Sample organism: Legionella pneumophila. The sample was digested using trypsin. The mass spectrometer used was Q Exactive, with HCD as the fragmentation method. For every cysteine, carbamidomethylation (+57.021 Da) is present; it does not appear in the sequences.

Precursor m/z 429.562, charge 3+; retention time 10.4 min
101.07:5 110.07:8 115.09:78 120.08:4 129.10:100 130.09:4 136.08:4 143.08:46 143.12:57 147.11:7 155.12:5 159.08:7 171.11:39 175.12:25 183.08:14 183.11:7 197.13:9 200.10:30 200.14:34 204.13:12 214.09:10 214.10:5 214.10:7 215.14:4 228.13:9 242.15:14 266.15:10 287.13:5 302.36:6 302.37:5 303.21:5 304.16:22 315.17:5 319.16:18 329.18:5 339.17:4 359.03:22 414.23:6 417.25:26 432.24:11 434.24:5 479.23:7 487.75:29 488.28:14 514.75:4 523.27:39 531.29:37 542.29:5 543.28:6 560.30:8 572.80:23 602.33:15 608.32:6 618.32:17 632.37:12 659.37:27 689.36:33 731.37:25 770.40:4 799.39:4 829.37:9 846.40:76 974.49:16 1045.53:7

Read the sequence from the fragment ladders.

Precursor at m/z 429.562 and 3+, hence neutral mass 1285.664 Da.

y-ion ladder, read starting at the C-terminus, from H2O plus a proton (19.018):
y1 175.12: +156.10 = R
y2 304.16: +129.04 = E
y3 417.25: +113.09 = L/I
y4 488.28: +71.03 = A
y5 602.33: +114.05 = N
y6 731.37: +129.04 = E
y7 846.40: +115.03 = D
y8 974.49: +128.09 = K
y9 1045.53: +71.04 = A
From the final y ion to the whole peptide (MH+): 241.14 = a gap that could be L/I + Q

b ladder from the N-terminus, baseline proton = 1.007:
b2 143.08: +142.07 = a mass that would fit A + A
b3 242.15: +99.07 = V
b 799.39: +557.24 = residues left unassigned

From these steps alone: [142.07 Da]VAKDENALER. L is written for L/I.

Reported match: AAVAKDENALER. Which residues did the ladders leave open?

AA accounts for the 142.07 gap (calc. 142.074).
Total: 1285.663 Da calculated, 1285.664 Da from the precursor.

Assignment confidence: secure, 99%
Matched peaks:
115.09	a2
143.08	b2
143.12	internal-AV-CO
171.11	internal-AV
175.12	y1
200.14	internal-AK
242.15	b3
287.13	y2-NH3
304.16	y2
315.17	internal-AKD
414.23	internal-VAKD
417.25	y3
479.23	y8-NH3^2
487.75	y8^2
488.28	y4
514.75	y9-NH3^2
523.27	y9^2
572.80	y10^2
602.33	y5
608.32	y11^2
731.37	y6
799.39	b8
829.37	y7-NH3
846.40	y7
974.49	y8
1045.53	y9